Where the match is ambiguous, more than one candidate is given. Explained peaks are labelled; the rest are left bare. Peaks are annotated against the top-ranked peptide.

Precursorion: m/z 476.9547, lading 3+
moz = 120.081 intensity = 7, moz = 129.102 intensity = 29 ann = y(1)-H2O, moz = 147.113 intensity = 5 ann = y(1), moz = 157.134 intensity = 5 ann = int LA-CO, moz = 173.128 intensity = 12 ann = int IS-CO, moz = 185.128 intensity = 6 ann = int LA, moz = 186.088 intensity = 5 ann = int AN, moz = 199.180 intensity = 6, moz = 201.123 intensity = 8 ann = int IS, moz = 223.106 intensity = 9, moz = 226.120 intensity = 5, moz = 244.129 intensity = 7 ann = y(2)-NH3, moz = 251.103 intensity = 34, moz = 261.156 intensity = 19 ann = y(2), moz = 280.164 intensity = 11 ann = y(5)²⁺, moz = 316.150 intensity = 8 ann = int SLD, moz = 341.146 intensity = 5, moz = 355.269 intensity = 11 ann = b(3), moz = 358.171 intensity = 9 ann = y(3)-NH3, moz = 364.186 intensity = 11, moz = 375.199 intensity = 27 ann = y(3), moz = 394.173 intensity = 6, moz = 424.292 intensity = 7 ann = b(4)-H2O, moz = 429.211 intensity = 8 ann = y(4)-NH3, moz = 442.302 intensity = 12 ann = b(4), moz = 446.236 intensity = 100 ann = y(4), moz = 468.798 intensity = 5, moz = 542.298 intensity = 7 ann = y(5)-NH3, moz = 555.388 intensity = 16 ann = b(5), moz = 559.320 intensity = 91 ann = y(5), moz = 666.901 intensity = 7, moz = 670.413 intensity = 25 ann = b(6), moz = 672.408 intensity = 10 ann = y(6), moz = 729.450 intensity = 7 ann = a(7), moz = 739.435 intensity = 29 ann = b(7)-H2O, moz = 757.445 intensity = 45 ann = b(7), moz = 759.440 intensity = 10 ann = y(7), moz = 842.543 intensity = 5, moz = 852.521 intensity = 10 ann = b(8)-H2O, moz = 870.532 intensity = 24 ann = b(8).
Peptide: KLISLDSLLANNK [firm]
Mods: none | Chemical formula: C63H113N17O20 | Calculated monoisotopic mass: 1427.8348 Da | Mass error: +5.2 ppm | Explained intensity: 85% | Bonds covered: 10 of 12 | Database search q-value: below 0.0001 | Protein: Verru_Chthon cassette protein A (Amuc_0172, B2ULX2) | Residues the ladder does not order: K1-I3

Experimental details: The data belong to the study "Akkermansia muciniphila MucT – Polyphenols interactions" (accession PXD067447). In terms of species, the sample is from Akkermansia muciniphila ATCC BAA-835. The proteins were cleaved with trypsin. Measured on Orbitrap Exploris 480 (HCD).